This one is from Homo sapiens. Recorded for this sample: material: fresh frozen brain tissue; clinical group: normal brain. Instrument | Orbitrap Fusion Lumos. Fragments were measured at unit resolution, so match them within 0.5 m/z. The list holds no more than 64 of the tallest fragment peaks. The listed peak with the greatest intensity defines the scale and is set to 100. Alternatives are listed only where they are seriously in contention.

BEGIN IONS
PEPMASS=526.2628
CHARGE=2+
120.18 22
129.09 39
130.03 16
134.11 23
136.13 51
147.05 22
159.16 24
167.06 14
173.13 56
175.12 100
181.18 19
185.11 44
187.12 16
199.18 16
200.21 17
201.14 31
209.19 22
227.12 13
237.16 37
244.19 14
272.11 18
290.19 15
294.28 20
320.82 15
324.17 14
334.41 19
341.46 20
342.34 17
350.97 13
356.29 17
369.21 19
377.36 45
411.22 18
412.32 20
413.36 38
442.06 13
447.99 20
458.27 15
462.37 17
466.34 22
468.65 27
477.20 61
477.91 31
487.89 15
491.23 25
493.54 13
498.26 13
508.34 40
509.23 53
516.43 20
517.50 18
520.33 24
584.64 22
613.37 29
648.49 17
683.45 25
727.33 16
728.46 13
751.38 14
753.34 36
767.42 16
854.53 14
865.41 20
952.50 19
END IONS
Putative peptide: VSNLQVS[Phospho]PK
Reliability: 85%
Other contenders: SLAPS[Phospho]LLDR (10%)
Mods: phosphorylation on S7
Chemical formula: C42H75N12O17P
Precursor error: -0.0 ppm
Bond coverage: 6 of 8
Precursor neutral mass: 1050.511 Da
Explained peaks (first sequence):
147.05: y1
244.19: y2
411.22: y3
751.38: y6
865.41: y7
952.50: y8
187.12: b2
129.09: y1-H2O
227.12: y2-NH3
412.32: y4-H3PO4
767.42: y7-H3PO4
854.53: y8-H3PO4
159.16: a2
477.20: precursor-H3PO4 2+